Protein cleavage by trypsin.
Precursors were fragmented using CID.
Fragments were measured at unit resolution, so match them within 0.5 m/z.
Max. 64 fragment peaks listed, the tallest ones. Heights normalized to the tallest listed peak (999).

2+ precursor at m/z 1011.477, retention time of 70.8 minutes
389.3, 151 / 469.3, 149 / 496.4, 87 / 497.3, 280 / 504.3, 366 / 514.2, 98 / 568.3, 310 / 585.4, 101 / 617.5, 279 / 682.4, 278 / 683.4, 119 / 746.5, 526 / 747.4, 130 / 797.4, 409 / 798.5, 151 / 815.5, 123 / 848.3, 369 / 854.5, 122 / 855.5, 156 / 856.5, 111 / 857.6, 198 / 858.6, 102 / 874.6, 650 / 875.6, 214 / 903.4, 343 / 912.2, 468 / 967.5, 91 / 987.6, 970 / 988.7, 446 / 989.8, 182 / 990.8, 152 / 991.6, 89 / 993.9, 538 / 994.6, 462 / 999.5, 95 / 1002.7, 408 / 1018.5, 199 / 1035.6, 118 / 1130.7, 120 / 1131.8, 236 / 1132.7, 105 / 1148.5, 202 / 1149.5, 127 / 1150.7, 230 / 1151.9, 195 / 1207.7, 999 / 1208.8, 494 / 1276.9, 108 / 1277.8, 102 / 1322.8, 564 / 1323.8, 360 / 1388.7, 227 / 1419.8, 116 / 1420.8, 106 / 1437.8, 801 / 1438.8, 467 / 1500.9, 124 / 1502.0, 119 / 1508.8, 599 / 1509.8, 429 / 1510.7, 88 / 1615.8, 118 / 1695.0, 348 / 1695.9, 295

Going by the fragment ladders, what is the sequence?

Neutral mass 2020.939 Da (precursor m/z 1011.477, 2+).

Beginning at water plus a proton (19.018), read the y ions from the C-terminus:
y? 389.3: +370.3 = an unassigned stretch
y? 504.3: +115.0 = D
y? 617.5: +113.2 = L/I
y? 746.5: +129.0 = E
y? 874.6: +128.1 = K/Q
y? 987.6: +113.0 = L/I
y? 1150.7: +163.1 = Y
y? 1207.7: +57.0 = G
y? 1322.8: +115.1 = D
y? 1437.8: +115.0 = D
y? 1508.8: +71.0 = A
y? 1695.0: +186.2 = W
Remaining mass between the last y ion and MH+: 326.9 = an unassigned stretch

From a start of one proton (1.007), the b ions read from the N-terminal end:
b? 514.2: +513.2 = an unassigned stretch
b? 585.4: +71.2 = A
b? 815.5: +230.1 = possibly D + D, or E + T, or M + V
b? 1035.6: +220.1 = possibly G + Y
b? 1148.5: +112.9 = L/I

That gives (326.9 Da)WADDGYL(K/Q)ELD(370.3 Da); these steps do not settle the rest. Read L as L or I.

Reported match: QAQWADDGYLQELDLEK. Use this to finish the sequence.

326.9: QAQ, 327.154 by calculation
370.3: LEK, 370.222 by calculation
Whole peptide: calculated 2020.938 Da, measured 2020.939.

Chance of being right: 99%
Ion assignments: 389.3: y3 | 496.4: b4-18 | 497.3: b4-17 | 504.3: y4 | 514.2: b4 | 568.3: b5-17 | 585.4: b5 | 617.5: y5 | 682.4: b6-18 | 746.5: y6 | 747.4: y6 isotope | 797.4: b7-18 | 798.5: b7-18 isotope | 815.5: b7 | 848.3: y14^2+ | 854.5: b8-18 | 855.5: b8-17 | 856.5: b8-17 isotope | 857.6: y7-17 | 858.6: y7-17 isotope | 874.6: y7 | 875.6: y7 isotope | 912.2: y15^2+ | 987.6: y8 | 988.7: y8 isotope | 1002.7: precursor-18^2+ | 1018.5: b9-17 | 1035.6: b9 | 1148.5: b10 | 1149.5: b10 isotope | 1150.7: y9 | 1151.9: y9 isotope | 1207.7: y10 | 1208.8: y10 isotope | 1322.8: y11 | 1323.8: y11 isotope | 1388.7: b12-17 | 1419.8: y12-18 | 1420.8: y12-18 isotope | 1437.8: y12 | 1438.8: y12 isotope | 1500.9: b13-18 | 1502.0: b13-18 isotope | 1508.8: y13 | 1509.8: y13 isotope | 1615.8: b14-18 | 1695.0: y14 | 1695.9: y14 isotope